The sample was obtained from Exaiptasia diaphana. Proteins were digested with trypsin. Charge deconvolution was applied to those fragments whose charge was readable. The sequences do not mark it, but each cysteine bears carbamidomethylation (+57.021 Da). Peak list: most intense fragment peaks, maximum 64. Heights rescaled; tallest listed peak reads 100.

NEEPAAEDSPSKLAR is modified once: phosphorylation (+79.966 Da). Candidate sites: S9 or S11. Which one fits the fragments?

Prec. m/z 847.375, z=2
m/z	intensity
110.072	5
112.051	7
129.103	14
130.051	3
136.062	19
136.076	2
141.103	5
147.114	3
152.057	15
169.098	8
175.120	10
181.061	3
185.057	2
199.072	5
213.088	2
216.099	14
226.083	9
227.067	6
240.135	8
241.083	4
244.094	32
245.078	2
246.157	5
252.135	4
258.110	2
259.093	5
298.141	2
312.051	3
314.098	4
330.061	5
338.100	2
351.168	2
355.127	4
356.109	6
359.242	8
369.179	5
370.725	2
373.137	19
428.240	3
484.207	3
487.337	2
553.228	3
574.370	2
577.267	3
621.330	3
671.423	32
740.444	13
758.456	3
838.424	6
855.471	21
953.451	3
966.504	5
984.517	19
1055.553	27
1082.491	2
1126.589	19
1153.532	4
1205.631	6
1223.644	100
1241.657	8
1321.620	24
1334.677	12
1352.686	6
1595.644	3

The ion evidence from y5 at 574.370 and y6 at 671.423 matches a modified S9 and not a modification on S11. Result: site S9, NEEPAAEDS(ph)PSKLAR.

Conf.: 0.99
Ions assigned: 141.103: int(PA-CO), 169.098: int(PA), 175.120: y1, 216.099: a2, 226.083: b2-H2O, 227.067: b2-NH3, 240.135: int(PAA), 241.083: int(EE-H2O), 244.094: b2, 245.078: int(ED), 246.157: y2, 259.093: int(EE), 298.141: int(EPA), 355.127: b3-H2O, 356.109: b3-NH3, 359.242: y3, 369.179: int(EPAA), 370.725: y7-H3PO4++, 373.137: b3, 428.240: y8-H3PO4++, 484.207: int(PAAED), 487.337: y4, 574.370: y5, 577.267: y10++, 671.423: y6, 740.444: y7-H3PO4, 838.424: y7, 855.471: y8-H3PO4, 953.451: y8, 984.517: y9-H3PO4, 1055.553: y10-H3PO4, 1082.491: y9, 1126.589: y11-H3PO4, 1153.532: y10, 1223.644: y12-H3PO4, 1321.620: y12, 1352.686: y13-H3PO4